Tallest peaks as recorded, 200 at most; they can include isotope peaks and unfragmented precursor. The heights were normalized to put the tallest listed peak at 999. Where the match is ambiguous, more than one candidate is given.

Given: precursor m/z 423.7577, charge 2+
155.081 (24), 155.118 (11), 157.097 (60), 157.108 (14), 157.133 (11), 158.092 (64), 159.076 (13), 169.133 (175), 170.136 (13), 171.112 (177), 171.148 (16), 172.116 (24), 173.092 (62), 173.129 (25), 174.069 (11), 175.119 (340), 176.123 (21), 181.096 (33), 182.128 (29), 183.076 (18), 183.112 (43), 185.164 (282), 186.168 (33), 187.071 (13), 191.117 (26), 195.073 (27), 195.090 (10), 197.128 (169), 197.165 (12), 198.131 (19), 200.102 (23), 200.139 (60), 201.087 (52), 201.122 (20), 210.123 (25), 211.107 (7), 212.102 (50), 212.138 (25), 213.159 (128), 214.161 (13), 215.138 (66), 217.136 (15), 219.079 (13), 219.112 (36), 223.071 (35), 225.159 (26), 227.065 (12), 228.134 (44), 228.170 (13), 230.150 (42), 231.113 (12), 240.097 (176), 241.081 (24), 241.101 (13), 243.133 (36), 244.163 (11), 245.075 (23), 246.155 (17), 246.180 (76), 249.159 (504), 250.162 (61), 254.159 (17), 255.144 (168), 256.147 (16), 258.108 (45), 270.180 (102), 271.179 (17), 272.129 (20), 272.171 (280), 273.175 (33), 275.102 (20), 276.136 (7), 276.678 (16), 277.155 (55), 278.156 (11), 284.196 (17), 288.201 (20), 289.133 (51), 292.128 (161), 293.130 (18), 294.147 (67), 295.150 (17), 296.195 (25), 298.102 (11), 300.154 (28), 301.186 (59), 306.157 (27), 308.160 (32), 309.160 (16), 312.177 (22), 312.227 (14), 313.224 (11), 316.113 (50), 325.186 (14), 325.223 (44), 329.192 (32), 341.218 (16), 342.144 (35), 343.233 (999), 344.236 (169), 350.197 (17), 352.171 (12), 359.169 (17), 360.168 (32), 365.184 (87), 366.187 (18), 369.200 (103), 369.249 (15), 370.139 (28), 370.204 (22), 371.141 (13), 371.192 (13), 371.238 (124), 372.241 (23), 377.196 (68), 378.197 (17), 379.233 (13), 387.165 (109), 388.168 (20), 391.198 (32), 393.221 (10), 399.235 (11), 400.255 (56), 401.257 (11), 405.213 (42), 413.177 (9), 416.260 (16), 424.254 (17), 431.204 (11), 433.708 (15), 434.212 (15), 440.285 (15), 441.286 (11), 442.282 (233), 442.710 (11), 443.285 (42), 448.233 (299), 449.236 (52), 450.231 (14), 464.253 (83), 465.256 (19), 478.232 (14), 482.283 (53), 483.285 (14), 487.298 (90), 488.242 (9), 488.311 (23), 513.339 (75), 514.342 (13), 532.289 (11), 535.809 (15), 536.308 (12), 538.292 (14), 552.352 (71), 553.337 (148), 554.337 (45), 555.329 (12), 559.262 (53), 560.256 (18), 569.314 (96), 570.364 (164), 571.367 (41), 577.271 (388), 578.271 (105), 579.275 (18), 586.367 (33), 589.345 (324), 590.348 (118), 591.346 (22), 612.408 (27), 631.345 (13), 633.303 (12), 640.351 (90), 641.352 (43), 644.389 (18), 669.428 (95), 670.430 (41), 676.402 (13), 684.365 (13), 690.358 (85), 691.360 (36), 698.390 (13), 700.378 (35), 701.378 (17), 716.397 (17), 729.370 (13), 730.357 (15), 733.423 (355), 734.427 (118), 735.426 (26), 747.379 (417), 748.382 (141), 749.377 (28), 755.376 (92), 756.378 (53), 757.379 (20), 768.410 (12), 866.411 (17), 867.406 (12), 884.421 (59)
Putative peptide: IGVLVAM[+15.9949]K
P(correct): 0.90
Precursor error: -4.3 ppm | Explained intensity: 13% | Bonds covered: 6 of 7 | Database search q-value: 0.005 | Protein's organism: Ruegeria pomeroyi | Precursor neutral mass: 845.501 Da | Residues the ladder does not order: M7-K8
Peaks accounted for:
  171.112 b2
  172.116 b2 isotope
  230.150 y2-CH4SO
  270.180 b3
  276.136 y2-H2O
  294.147 y2
  295.150 y2 isotope
  301.186 y3-CH4SO
  365.184 y3
  366.187 y3 isotope
  400.255 y4-CH4SO
  401.257 y4-CH4SO isotope
  464.253 y4
  465.256 y4 isotope
  513.339 y5-CH4SO
  514.342 y5-CH4SO isotope
  612.408 y6-CH4SO
  669.428 y7-CH4SO
  670.430 y7-CH4SO isotope
  676.402 y6
  716.397 y7-NH3
  733.423 y7
  734.427 y7 isotope
  735.426 y7 2nd isotope
Likely interfering peptide: VGIEAAMR (2+, m/z 423.73): b2 157.097, y1 175.119, y2 306.157, y3 377.196, y4 448.233, y5 577.271, y6 690.358, y7 747.379

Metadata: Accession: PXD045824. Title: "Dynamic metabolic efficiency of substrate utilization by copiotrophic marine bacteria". Organisms in this study: Alteromonas macleodii and Ruegeria pomeroyi DSS-3. enzyme=trypsin. The instrument was Orbitrap Fusion.